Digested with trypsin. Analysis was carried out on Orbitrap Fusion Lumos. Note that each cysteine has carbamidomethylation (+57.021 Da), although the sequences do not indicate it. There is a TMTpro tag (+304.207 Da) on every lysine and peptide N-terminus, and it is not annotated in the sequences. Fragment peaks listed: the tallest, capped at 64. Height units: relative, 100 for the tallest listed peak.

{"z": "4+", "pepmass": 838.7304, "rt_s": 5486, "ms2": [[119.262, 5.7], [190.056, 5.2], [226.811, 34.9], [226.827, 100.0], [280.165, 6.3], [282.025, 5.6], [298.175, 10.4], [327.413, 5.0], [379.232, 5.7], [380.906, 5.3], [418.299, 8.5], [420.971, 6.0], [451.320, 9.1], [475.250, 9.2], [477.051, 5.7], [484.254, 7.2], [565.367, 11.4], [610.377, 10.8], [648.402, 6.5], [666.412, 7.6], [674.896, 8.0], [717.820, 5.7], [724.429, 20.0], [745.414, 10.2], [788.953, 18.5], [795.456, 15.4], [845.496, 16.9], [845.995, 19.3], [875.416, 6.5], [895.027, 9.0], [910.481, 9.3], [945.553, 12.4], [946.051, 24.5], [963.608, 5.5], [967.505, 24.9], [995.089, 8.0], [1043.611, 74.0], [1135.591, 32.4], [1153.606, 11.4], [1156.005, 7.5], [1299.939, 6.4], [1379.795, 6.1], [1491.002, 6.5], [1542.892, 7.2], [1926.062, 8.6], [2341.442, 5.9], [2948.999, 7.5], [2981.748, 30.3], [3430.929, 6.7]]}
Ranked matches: {"IFTEDGVSIPVTVIEVEANRVTQVK": "high, 99%"}
Intensity explained: 54% | Neutral mass: 3350.892 Da | Order taken from the database: V7-S8, A18-V24
Assigned peaks:
280.17	int SIP-18
298.18	int SIP
418.30	b1
451.32	y1
565.37	b2
610.38	y8(2+)
648.40	b3-18
666.41	b3
674.90	y9(2+)
724.43	y10(2+)
788.95	y11(2+)
795.46	b4
845.50	y12(2+)
846.00	y12(2+) M+1
895.03	y13(2+)
910.48	b5
945.55	y14(2+)
946.05	y14(2+) M+1
967.51	b6
995.09	y15(2+)
1043.61	y16(2+)
1135.59	b8-18
1153.61	b8